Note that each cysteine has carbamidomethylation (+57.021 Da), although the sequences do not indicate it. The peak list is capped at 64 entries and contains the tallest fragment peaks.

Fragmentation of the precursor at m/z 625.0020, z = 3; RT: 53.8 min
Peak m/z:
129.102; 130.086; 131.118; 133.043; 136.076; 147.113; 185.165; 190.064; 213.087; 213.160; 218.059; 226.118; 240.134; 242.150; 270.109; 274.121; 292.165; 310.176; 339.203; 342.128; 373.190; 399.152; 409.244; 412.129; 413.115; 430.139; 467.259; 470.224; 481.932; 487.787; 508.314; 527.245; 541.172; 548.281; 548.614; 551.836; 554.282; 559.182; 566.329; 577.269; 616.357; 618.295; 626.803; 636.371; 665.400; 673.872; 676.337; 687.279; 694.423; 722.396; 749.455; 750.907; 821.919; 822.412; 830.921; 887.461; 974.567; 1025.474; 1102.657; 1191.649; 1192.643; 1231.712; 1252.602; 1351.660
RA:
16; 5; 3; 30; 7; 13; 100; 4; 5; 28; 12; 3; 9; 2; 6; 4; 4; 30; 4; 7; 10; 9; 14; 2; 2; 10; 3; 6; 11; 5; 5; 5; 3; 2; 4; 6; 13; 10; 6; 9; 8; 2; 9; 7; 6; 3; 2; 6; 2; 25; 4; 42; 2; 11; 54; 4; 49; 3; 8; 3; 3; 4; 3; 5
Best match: VICGPDEKPQIQVVYK
P(correct): 0.99
PTMs: only the fixed ones
Chemical formula: C84H137N21O25S
Calculated mass: 1871.9815 Da
Explained intensity: 86%
Cleavages seen: 14 of 15
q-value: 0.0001
Protein: Cytosolic heat shock protein 70 (GL50803_0088765, A8BCR6)
Residues: 94-109
Species: Giardia intestinalis
Identified fragments: y_1 (147.113), y_2 (310.176), y_3 (409.244), y_4 (508.314), y_5 (636.371), y_6 (749.455), y_8 (974.567), y_8^2 (487.787), y_9 (1102.657), y_9^2 (551.836), y_10 (1231.712), y_10^2 (616.357), y_11^2 (673.872), y_12^2 (722.396), y_13^2 (750.907), y_14^2 (830.921), y_14^3 (554.282), y_15^2 (887.461), b_2 (213.160), b_3 (373.190), y_1-H2O (129.102), y_1-NH3 (130.086), y_2-H2O (292.165), y_14-H2O^2 (821.919), y_14-NH3^2 (822.412), a_2 (185.165), int CG-CO (190.064), int PD (213.087), int CG (218.059), int PQ (226.118), int QI (242.150), int GPD (270.109), int IC (274.121), int PQI (339.203), int PDE (342.128), int GPDE (399.152), int CGPD (430.139), int PQIQ (467.259), int PDEK (470.224), int PQIQV (566.329), int PQIQVV (665.400), C(cam) immonium (133.043), Y immonium (136.076)

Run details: Organism: Giardia lamblia ATCC 50803. Conditions of this sample: material: trophozoite cells; medium: TYI-S-33; strain: WB-C6; genotype: parental, metronidazole sensitive. Proteolytic enzyme: trypsin. These are HCD spectra acquired on Q Exactive Plus.